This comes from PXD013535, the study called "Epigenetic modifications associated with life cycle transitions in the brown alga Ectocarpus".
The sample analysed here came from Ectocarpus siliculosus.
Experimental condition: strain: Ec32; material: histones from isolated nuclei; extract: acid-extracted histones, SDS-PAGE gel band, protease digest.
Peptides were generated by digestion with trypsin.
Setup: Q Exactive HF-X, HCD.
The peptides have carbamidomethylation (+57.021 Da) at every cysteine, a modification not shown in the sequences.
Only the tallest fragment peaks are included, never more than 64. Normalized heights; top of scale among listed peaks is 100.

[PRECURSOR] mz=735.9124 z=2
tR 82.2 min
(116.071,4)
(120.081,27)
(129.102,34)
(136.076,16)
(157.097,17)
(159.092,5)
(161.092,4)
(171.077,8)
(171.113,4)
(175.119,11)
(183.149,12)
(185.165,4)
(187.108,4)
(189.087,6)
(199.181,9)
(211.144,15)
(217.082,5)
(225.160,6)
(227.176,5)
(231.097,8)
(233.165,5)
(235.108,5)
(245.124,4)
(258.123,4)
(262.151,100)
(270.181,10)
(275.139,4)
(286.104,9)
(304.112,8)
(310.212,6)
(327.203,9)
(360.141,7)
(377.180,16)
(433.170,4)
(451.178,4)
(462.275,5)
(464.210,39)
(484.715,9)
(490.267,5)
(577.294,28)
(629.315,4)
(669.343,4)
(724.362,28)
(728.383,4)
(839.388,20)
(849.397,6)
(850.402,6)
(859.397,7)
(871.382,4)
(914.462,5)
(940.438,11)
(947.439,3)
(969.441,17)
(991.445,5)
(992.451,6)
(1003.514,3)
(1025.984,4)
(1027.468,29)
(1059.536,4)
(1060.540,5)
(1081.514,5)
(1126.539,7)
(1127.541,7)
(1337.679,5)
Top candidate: IIAGLEGVLLN(deam)DSR - tentative, 40% or something unlisted - tentative, 60%
Precursor neutral mass: 1469.810 Da
Fragment matches: y1 = 175.119; a2 = 199.181; b2 = 227.176; y2-NH3 = 245.124; y2 = 262.151; int GVL = 270.181; y3 = 377.180; y9 = 1003.514